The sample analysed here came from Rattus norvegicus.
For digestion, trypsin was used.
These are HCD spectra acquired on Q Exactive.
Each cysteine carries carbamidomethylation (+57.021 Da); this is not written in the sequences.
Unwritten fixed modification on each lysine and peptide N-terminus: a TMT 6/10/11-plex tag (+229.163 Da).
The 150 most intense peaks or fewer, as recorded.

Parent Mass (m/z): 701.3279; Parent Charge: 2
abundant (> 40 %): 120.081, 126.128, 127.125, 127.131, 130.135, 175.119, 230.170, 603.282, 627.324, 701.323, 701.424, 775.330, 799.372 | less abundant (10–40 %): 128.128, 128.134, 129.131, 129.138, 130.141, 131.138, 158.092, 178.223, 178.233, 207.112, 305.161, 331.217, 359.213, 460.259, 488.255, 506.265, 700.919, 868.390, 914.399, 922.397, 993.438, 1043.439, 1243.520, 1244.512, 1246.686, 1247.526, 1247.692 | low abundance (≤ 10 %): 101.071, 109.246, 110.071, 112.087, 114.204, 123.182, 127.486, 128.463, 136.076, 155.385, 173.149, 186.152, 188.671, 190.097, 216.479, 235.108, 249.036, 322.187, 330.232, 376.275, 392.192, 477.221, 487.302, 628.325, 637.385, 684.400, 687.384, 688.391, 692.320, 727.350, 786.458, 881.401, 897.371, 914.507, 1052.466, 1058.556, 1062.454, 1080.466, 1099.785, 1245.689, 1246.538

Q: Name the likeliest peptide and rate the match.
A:
1) EEN[Deamidated]GDFASFR (99%)

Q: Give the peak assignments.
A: Imm-R-NH3 (112.087) | Imm-F (120.081) | reporter ion (126.128) | reporter ion (127.125) | reporter ion (127.131) | reporter ion (128.128) | reporter ion (128.134) | reporter ion (129.131) | reporter ion (129.138) | reporter ion (130.135) | reporter ion (130.141) | reporter ion (131.138) | y1-NH3+ (158.092) | y1+ (175.119) | internal SF-CO (207.112) | whole tag (230.170) | internal SF (235.108) | y2-NH3+ (305.161) | y2+ (322.187) | a1+ (331.217) | b1+ (359.213) | y3-NH3+ (392.192) | a2+ (460.259) | b2+ (488.255) | b3+ (603.282) | y5+ (627.324) | y5+ iso1 (628.325) | parent-H2O++ (692.320) | parent++ (701.323) | b5+ (775.330) | y7+ (799.372) | y8-NH3+ (897.371) | y8+ (914.399) | b6+ (922.397) | b7+ (993.438) | y9+ (1043.439) | a8+ (1052.466) | b8-H2O+ (1062.454) | b8+ (1080.466)

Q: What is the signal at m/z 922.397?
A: m/z 922.397 is due to b6+, that is, the first 6 residues (EENGDF), charge 1+.